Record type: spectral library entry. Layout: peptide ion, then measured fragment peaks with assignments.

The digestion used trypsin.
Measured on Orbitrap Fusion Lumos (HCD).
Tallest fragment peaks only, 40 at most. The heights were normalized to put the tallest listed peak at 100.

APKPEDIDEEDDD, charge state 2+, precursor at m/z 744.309
mz=126.055 | relInt=31
mz=129.103 | relInt=100
mz=134.045 | relInt=35 | ion=y1+
mz=136.076 | relInt=48
mz=138.055 | relInt=42
mz=141.103 | relInt=39 | ion=a2+
mz=147.113 | relInt=18
mz=157.098 | relInt=32
mz=169.098 | relInt=35 | ion=b2+
mz=185.056 | relInt=31
mz=185.092 | relInt=23
mz=203.067 | relInt=37
mz=204.087 | relInt=30
mz=217.082 | relInt=26
mz=226.119 | relInt=19
mz=226.155 | relInt=70
mz=227.067 | relInt=24
mz=227.103 | relInt=21
mz=231.062 | relInt=85 | ion=y2-H2O+
mz=241.082 | relInt=30
mz=245.077 | relInt=54
mz=249.072 | relInt=67 | ion=y2+
mz=259.093 | relInt=26
mz=297.193 | relInt=41 | ion=b3+
mz=342.095 | relInt=25
mz=342.130 | relInt=47 | ion=int PED
mz=356.109 | relInt=24 | ion=int DEE-H2O
mz=374.120 | relInt=20 | ion=int DEE
mz=455.214 | relInt=24 | ion=int PEDI
mz=570.242 | relInt=44 | ion=int PEDID
mz=638.316 | relInt=36 | ion=b6+
mz=652.356 | relInt=24
mz=717.344 | relInt=18
mz=751.401 | relInt=51 | ion=b7+
mz=866.416 | relInt=47
mz=995.471 | relInt=52 | ion=b9+
mz=1124.519 | relInt=27 | ion=b10+
mz=1206.650 | relInt=20
mz=1239.539 | relInt=22 | ion=b11+
mz=1303.704 | relInt=32
ID confidence: 0.99